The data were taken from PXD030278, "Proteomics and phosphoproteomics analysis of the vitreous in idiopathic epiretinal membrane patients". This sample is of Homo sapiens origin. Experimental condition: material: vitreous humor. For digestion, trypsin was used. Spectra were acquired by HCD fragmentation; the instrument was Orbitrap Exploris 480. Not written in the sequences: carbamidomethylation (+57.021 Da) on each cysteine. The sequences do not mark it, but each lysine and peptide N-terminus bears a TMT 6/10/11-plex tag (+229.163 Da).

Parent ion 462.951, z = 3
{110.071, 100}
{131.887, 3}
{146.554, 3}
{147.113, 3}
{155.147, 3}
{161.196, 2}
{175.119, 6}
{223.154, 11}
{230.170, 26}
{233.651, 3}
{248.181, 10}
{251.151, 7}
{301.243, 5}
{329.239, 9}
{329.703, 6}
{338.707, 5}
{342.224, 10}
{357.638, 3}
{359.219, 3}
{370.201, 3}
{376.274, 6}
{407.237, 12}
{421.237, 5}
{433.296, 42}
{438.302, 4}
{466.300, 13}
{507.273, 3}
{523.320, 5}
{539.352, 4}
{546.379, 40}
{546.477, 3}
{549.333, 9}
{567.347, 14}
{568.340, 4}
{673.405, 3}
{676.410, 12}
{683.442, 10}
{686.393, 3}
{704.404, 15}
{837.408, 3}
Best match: VHTHHLGK (high)
Mods: only the fixed ones
Explained intensity: 81%
Cleavages seen: 7 of 7
Organism: Homo sapiens
Observed mass: 1385.831 Da
Order taken from the database: none
Assigned peaks: y1 = 376.274 | y2 = 433.296 | y3 = 546.379 | y4 = 683.442 | y4^2 = 342.224 | b1 = 329.239 | b2 = 466.300 | b2^2 = 233.651 | b3 = 567.347 | b4 = 704.404 | b5^2 = 421.237 | b3-H2O = 549.333 | b4-H2O = 686.393 | a1 = 301.243 | a2 = 438.302 | a3 = 539.352 | a4 = 676.410 | int. HL-CO = 223.154 | int. HL = 251.151 | immonium H = 110.071 | cleaved tag = 230.170